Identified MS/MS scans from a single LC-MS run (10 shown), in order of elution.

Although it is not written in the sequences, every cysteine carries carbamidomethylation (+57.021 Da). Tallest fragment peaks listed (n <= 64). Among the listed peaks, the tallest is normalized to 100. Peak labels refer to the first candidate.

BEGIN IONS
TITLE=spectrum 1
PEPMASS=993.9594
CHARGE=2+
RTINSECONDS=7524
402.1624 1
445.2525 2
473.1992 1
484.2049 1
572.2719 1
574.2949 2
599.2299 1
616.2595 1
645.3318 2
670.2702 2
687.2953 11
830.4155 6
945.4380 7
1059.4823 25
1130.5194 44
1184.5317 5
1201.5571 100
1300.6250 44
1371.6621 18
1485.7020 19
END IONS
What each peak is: 445.2525 y4 | 574.2949 y5 | 645.3318 y6 | 830.4155 y8 | 945.4380 y9 | 1059.4823 y10 | 1130.5194 y11 | 1201.5571 y12 | 1300.6250 y13 | 1371.6621 y14 | 1485.7020 y15 | 616.2595 b6 | 687.2953 b7 | 1184.5317 y12-NH3 | 484.2049 b5-H2O | 599.2299 b6-NH3 | 670.2702 b7-NH3 | 402.1624 internal ASEN
Best match: DVASENAVAANDNAAEAAQR (confident)
Precursor mass error: +0.2 ppm
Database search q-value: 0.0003

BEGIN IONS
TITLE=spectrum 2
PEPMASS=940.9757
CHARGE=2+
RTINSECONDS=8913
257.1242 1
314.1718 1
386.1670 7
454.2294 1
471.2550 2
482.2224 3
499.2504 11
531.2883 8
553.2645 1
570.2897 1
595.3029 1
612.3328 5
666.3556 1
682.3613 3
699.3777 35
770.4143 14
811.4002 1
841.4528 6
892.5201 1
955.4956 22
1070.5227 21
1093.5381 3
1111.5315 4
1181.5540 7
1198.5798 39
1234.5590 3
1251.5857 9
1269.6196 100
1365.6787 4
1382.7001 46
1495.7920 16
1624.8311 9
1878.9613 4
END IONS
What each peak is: 531.2883 y5 | 699.3777 y7 | 770.4143 y8 | 841.4528 y9 | 955.4956 y10 | 1070.5227 y11 | 1198.5798 y12 | 1269.6196 y13 | 1382.7001 y14 | 1495.7920 y15 | 1624.8311 y16 | 257.1242 b3 | 386.1670 b4 | 499.2504 b5 | 612.3328 b6 | 1111.5315 b11 | 1181.5540 y12-NH3 | 1365.6787 y14-NH3 | 482.2224 b5-NH3 | 595.3029 b6-NH3 | 471.2550 a5 | 314.1718 internal AEL | 454.2294 internal PAPST
Best match: NAAELIAQDNAAPAPSTAR (confident)
Precursor mass error: -1.0 ppm
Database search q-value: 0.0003

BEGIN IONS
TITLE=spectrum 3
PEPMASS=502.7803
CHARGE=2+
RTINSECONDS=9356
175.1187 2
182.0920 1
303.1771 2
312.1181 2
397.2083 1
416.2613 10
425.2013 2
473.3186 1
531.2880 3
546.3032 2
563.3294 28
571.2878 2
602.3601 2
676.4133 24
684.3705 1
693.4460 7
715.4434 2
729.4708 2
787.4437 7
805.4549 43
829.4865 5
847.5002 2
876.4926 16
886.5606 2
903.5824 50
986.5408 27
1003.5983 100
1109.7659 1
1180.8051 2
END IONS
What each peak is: 175.1187 y1 | 303.1771 y2 | 416.2613 y3 | 563.3294 y4 | 676.4133 y5 | 805.4549 y6 | 876.4926 y7 | 546.3032 y4-NH3 | 787.4437 y6-H2O | 182.0920 b2-H2O | 312.1181 b3-NH3 | 425.2013 b4-NH3 | 571.2878 b5-H2O | 684.3705 b6-H2O
Best match: QAELFLQR (confident)
Precursor mass error: +1.0 ppm
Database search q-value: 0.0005

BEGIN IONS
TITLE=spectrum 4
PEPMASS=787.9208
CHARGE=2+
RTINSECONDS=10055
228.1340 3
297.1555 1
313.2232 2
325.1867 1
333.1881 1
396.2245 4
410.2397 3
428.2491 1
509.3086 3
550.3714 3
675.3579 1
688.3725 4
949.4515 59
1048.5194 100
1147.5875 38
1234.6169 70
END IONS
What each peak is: 333.1881 y3 | 688.3725 y7 | 949.4515 y9 | 1048.5194 y10 | 1147.5875 y11 | 1234.6169 y12 | 228.1340 b3 | 428.2491 b5 | 410.2397 b5-H2O | 509.3086 b6-H2O
Best match: VGALSVVCTNAAVASR (probable)
Precursor mass error: +1.5 ppm
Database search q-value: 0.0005

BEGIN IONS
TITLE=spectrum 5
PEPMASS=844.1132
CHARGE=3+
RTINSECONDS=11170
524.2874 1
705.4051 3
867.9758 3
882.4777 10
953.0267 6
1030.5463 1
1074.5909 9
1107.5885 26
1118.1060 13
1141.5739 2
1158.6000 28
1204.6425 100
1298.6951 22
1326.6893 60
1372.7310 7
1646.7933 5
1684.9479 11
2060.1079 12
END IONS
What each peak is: 882.4777 y8 | 1107.5885 y11 | 1204.6425 y12 | 1372.7310 y14 | 705.4051 b6 | 1030.5463 b9 | 1158.6000 b10 | 1326.6893 b12 | 1141.5739 b10-NH3 | 1298.6951 a12
Best match: (-17.03)-QPLLNRPNNQPAPPGAPAQNLPSR (probable)
Precursor mass error: -0.9 ppm
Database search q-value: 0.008

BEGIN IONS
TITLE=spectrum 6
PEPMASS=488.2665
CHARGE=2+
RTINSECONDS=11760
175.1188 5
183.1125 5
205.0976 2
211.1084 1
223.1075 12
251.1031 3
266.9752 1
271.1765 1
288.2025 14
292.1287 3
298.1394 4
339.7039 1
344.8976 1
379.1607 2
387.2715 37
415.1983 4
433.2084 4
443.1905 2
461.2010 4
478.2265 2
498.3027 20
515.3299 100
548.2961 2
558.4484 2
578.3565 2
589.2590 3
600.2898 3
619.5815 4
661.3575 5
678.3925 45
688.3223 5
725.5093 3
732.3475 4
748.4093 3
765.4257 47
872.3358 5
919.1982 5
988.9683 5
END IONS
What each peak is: 175.1188 y1 | 288.2025 y2 | 387.2715 y3 | 515.3299 y4 | 678.3925 y5 | 339.7039 y5++ | 765.4257 y6 | 211.1084 b2 | 298.1394 b3 | 461.2010 b4 | 589.2590 b5 | 271.1765 y2-NH3 | 498.3027 y4-NH3 | 443.1905 b4-H2O | 183.1125 a2 | 433.2084 a4 | 223.1075 internal SY-CO | 251.1031 internal SY | 292.1287 internal YQ | 379.1607 internal SYQ | 478.2265 internal VSYQ
Best match: (-17.03)-QVSYQVIR (confident)
Precursor mass error: -0.1 ppm
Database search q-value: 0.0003

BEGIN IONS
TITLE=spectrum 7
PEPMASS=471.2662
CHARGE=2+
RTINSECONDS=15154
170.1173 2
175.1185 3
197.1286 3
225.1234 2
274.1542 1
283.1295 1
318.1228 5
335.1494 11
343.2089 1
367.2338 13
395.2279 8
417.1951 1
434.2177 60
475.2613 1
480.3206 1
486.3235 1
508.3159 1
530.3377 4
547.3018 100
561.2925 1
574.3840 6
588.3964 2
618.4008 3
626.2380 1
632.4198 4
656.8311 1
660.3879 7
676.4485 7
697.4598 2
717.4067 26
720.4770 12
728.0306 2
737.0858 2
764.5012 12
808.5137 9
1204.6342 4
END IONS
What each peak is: 175.1185 y1 | 335.1494 y2 | 434.2177 y3 | 547.3018 y4 | 274.1542 y4++ | 660.3879 y5 | 717.4067 y6 | 225.1234 b2 | 395.2279 b4 | 508.3159 b5 | 318.1228 y2-NH3 | 417.1951 y3-NH3 | 197.1286 a2 | 367.2338 a4 | 480.3206 a5
Best match: (-17.03)-QLGLIVCR (confident)
Precursor mass error: +1.5 ppm
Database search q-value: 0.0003

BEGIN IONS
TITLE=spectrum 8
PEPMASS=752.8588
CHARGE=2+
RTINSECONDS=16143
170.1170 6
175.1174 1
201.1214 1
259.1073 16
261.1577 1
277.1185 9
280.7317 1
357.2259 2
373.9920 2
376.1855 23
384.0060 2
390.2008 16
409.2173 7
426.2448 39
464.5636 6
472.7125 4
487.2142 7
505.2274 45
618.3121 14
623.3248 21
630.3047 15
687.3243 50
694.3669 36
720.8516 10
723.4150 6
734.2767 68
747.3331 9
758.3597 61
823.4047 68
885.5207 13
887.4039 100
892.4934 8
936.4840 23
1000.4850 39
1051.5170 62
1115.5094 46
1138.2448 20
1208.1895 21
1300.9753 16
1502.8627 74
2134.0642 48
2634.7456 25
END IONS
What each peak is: 175.1174 y1 | 426.2448 y4 | 630.3047 y6 | 687.3243 y7 | 758.3597 y8 | 887.4039 y9 | 1000.4850 y10 | 1115.5094 y11 | 277.1185 b2 | 390.2008 b3 | 505.2274 b4 | 618.3121 b5 | 409.2173 y4-NH3 | 623.3248 y7-CH4SO | 823.4047 y9-CH4SO | 936.4840 y10-CH4SO | 1051.5170 y11-CH4SO | 259.1073 b2-H2O | 487.2142 b4-H2O | 261.1577 internal FL | 376.1855 internal FLD
Best match: (+42.01)-SFLDIEAGGM(+15.99)PPGR (confident)
Precursor mass error: +0.2 ppm
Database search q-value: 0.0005

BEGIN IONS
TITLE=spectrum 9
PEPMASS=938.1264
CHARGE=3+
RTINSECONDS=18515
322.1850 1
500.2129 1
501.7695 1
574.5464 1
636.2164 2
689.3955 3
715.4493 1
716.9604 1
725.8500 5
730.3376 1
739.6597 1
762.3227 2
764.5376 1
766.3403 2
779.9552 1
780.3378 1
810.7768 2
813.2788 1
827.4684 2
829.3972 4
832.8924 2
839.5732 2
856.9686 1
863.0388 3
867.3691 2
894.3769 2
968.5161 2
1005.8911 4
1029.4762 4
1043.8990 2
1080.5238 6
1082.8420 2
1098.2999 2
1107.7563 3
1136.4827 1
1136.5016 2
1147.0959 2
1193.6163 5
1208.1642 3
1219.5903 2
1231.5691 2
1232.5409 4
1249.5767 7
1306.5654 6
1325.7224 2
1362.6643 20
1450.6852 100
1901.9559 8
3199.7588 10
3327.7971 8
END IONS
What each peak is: 689.3955 y7 | 1080.5238 y10 | 1193.6163 y11 | 1450.6852 y13 | 725.8500 y13++ | 766.3403 b6 | 1136.5016 b9 | 1249.5767 b10 | 1362.6643 b11 | 1901.9559 y17-NH3 | 1231.5691 b10-H2O | 1232.5409 b10-NH3 | 500.2129 internal PCIE
Best match: QVDYM(+15.99)IQQNLIPCIEFDTVGAVSR (probable)
Precursor mass error: +0.1 ppm
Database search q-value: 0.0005

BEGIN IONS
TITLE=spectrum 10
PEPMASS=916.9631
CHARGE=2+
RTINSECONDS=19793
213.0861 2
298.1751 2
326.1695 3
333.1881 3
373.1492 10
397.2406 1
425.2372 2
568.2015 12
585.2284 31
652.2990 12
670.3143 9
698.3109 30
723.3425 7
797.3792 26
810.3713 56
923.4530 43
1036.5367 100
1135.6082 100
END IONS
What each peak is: 333.1881 y3 | 652.2990 y6 | 723.3425 y7 | 810.3713 y8 | 923.4530 y9 | 1036.5367 y10 | 1135.6082 y11 | 373.1492 b3 | 585.2284 b5 | 698.3109 b6 | 797.3792 b7 | 568.2015 b5-NH3 | 670.3143 a6 | 213.0861 internal PD | 326.1695 internal PDI | 425.2372 internal PDIV
Best match: (-17.03)-QFNPDIVLISAGFDSAR (confident)
Precursor mass error: +0.6 ppm
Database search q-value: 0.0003

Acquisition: Organism(s): Physcomitrium patens. Cleavage enzyme: trypsin. The mass spectrometer was LTQ Orbitrap Velos.